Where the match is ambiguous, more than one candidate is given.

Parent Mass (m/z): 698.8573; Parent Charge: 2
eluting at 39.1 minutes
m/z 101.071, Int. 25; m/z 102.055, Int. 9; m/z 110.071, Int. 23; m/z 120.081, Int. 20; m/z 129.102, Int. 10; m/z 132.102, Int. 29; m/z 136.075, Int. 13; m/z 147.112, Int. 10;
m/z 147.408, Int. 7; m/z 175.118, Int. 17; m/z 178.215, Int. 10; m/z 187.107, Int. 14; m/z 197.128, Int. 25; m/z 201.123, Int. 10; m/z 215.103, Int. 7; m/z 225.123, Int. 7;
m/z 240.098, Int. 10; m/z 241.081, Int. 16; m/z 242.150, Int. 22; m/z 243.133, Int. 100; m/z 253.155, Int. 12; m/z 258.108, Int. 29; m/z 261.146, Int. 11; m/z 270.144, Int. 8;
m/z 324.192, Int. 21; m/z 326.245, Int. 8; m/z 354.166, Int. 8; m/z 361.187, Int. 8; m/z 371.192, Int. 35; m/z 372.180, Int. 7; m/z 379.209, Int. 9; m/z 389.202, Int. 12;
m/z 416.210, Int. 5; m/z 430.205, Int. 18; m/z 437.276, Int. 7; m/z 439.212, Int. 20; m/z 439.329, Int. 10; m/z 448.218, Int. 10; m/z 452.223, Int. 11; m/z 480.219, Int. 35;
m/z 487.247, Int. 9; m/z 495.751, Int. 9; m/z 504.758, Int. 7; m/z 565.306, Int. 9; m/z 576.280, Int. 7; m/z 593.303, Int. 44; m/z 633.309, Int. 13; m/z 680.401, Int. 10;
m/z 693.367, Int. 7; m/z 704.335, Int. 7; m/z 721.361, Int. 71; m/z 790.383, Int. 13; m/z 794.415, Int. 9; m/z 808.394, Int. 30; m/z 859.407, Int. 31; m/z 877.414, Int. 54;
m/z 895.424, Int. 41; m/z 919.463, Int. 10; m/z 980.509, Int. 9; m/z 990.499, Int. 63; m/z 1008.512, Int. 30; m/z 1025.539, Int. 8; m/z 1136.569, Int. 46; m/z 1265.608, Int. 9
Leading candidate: DVQHLQSSLQEL
How sure: high, 99%
Could also be: none found
Molecular formula: C59H97N17O22; Theoretical neutral mass: 1395.6994 Da; Precursor mass error: +0.5 ppm; Intensity explained: 75%; Backbone bonds with an ion: 9 of 11; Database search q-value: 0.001; Order not shown by the fragments: D1-V2, Q3-H4
Assignments: 101.07 [imm Q], 102.06 [imm E], 110.07 [imm H], 132.10 [y1], 187.11 [a2], 201.12 [internal SL], 215.10 [b2], 240.10 [internal QE-H2O], 242.15 [internal LQ], 243.13 [y2-H2O], 258.11 [internal QE], 261.15 [y2], 361.19 [b6++], 371.19 [y3-H2O], 372.18 [y3-NH3], 379.21 [internal QHL], 389.20 [y3], 416.21 [internal LQSS], 439.21 [b8-H2O++], 448.22 [b8++], 452.22 [a4], 480.22 [b4], 495.75 [b9-H2O++], 504.76 [b9++], 565.31 [a5], 576.28 [b5-NH3], 593.30 [b5], 633.31 [b11++], 693.37 [a6], 704.34 [b6-NH3], 721.36 [b6], 790.38 [b7-H2O], 808.39 [b7], 877.41 [b8-H2O], 895.42 [b8], 980.51 [a9], 990.50 [b9-H2O], 1008.51 [b9], 1136.57 [b10], 1265.61 [b11]

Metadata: Recorded for this sample: run type: standard; material: synthetic tryptic peptide pool. Acquisition: HCD on Orbitrap Fusion ETD. Sample: chemically synthesised peptides.